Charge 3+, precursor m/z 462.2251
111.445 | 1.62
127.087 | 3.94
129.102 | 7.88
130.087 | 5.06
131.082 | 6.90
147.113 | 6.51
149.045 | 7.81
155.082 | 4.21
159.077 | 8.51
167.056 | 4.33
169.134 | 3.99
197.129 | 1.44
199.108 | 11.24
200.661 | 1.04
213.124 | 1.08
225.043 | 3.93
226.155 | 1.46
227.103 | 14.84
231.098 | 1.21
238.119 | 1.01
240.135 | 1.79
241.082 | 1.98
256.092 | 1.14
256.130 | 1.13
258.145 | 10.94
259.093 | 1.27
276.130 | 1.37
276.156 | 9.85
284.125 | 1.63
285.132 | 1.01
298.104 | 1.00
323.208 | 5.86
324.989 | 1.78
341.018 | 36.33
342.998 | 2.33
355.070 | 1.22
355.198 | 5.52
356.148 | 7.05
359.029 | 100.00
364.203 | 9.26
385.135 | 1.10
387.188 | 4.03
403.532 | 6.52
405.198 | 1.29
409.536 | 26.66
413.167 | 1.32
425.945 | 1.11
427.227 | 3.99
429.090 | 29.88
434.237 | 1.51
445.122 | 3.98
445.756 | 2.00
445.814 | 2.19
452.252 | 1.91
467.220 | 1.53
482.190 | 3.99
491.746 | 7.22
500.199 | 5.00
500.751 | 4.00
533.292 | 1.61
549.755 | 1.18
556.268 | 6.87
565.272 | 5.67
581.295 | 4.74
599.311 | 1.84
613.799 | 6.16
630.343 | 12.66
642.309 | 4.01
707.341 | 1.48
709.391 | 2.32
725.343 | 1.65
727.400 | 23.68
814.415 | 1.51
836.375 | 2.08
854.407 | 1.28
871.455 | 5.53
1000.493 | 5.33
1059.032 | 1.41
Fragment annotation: 147.113 is y1, 276.156 is y2, 405.198 is y3, 533.292 is y4, 630.343 is y5, 727.400 is y6, 364.203 is y6²⁺, 871.455 is y8, 1000.493 is y9, 500.751 is y9²⁺, 565.272 is y10²⁺, 613.799 is y11²⁺, 409.536 is y11³⁺, 642.309 is y12²⁺, 159.077 is b2, 256.130 is b3, 129.102 is y1-H2O, 130.087 is y1-NH3, 258.145 is y2-H2O, 387.188 is y3-H2O, 709.391 is y6-H2O, 355.198 is y6-H2O²⁺, 427.227 is y8-H2O²⁺, 491.746 is y9-H2O²⁺, 556.268 is y10-H2O²⁺, 238.119 is b3-H2O, 131.082 is a2, 284.125 is GPE internal, 323.208 is PPK internal, 356.148 is PEE internal, 413.167 is GPEE internal, 452.252 is PPKE internal, 500.199 is PEEGS internal, 581.295 is PPKEE internal
Call: TGPEEGSPPKEEK
Reliability: high, 99%
Modified residues: none; Theoretical neutral mass: 1383.6518 Da; Precursor error: +1.2 ppm; Explained intensity: 44%; Bond coverage: 11 of 12; Protein: Trans-Golgi network integral membrane protein 2 (TGOLN2, O43493); Protein positions: 331-343; Organism: Homo sapiens; Neutral mass: 1383.653 Da; Order taken from the database: G6-S7

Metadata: The sample was obtained from Homo sapiens. Fragmentation = HCD.